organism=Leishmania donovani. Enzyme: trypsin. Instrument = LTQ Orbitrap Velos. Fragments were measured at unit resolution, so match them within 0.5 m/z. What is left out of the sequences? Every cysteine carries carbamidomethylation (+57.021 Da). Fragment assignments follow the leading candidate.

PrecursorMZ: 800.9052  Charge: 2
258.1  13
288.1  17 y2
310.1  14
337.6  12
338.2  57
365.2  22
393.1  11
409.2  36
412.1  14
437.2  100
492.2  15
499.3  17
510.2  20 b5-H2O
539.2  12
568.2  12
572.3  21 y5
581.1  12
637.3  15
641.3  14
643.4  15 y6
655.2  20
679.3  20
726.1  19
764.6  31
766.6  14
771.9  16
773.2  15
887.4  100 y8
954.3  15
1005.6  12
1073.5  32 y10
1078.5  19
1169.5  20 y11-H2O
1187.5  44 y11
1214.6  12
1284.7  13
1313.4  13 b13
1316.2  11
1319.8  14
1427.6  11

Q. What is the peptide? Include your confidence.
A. DANINSVEDANAVIR
Conf.: 0.99
Alternatives: none

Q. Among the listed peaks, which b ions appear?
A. b13.

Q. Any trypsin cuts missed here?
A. None present.

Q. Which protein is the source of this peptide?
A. fructose-bisphosphatase (CGC20_9595, A0A504XA96), residues 472 to 486; it is shared, with other genes numbering 2.

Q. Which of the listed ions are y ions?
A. y2, y5, y6, y8, y10 and y11.